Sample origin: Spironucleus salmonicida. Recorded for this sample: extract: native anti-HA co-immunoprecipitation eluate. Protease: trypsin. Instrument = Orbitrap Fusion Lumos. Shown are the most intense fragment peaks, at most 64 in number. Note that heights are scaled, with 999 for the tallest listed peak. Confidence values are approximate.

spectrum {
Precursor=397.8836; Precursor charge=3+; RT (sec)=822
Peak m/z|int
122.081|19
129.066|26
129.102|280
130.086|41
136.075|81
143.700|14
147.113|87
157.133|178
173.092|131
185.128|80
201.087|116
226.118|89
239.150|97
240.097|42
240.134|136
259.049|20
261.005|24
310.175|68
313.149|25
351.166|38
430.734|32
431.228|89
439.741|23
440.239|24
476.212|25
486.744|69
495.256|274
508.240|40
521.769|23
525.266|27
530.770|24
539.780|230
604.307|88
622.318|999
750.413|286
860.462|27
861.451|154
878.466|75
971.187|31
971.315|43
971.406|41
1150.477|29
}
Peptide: LAEQKPQSYK
Probability: 99%
Modified residues: none
Elemental formula: C53H86N14O17
Theoretical neutral mass: 1190.6295 Da
Error: -0.5 ppm
Share of listed intensity explained: 85%
From protein: Nuclear factor related to kappa-B-binding protein second winged helix domain-containing protein (SS50377_13927, V6LNX8)
Protein's organism: Spironucleus salmonicida
Ions assigned: 129.102 y1-H2O, 130.086 y1-NH3, 136.075 Imm-Y, 147.113 y1, 157.133 a2, 173.092 int. AE-CO, 185.128 b2, 201.087 int. AE, 226.118 int. PQ, 310.175 y2, 313.149 int. PQS, 430.734 y7-H2O++, 431.228 y7-NH3++, 439.741 y7++, 440.239 y7++ isotope, 476.212 int. PQSY, 495.256 y8-H2O++, 508.240 y4-NH3, 525.266 y4, 530.770 y9-H2O++, 539.780 y9++, 604.307 y5-H2O, 622.318 y5, 750.413 y6, 860.462 y7-H2O, 861.451 y7-NH3, 878.466 y7